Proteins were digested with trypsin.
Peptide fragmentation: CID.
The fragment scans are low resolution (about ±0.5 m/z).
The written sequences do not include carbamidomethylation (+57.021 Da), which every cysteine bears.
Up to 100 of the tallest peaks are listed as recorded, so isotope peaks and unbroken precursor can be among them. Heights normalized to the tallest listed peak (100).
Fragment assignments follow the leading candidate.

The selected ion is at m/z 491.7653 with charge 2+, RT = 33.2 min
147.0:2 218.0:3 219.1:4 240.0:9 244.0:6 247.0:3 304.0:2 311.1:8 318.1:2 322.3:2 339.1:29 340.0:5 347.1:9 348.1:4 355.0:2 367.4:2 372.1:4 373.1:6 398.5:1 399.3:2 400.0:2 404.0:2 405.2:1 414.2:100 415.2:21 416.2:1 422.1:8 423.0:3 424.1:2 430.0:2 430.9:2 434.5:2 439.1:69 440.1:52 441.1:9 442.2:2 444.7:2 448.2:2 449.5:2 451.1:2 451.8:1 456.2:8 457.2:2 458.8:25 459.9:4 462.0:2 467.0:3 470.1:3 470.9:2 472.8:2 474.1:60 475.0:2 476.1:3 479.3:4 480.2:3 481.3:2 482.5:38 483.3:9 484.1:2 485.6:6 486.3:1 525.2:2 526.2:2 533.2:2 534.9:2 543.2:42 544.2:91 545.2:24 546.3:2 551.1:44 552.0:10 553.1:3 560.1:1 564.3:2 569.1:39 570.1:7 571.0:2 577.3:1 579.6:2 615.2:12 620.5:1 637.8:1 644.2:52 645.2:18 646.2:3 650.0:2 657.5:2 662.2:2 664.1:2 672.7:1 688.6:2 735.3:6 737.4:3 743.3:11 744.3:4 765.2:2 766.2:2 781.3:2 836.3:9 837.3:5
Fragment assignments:
218.0,y_2
240.0,b_2
311.1,a_3
339.1,b_3
414.2,y_4
415.2,y_4 13C
422.1,b_4-H2O
423.0,b_4-H2O 13C
482.5,p-H2O 2+
526.2,y_5-NH3
543.2,y_5
551.1,b_5-H2O
552.0,b_5-H2O 13C
569.1,b_5
570.1,b_5 13C
644.2,y_6
645.2,y_6 13C
743.3,y_7
744.3,y_7 13C
765.2,b_7
836.3,b_8
837.3,b_8 13C
Best hit: (pyro)-QQVTEPVAK
Estimated confidence: 95%
Modifications: cyclisation to pyroglutamate on the N-terminus; Mass error: +3.0 ppm; Intensity explained: 47%; Bonds covered: 6 of 8; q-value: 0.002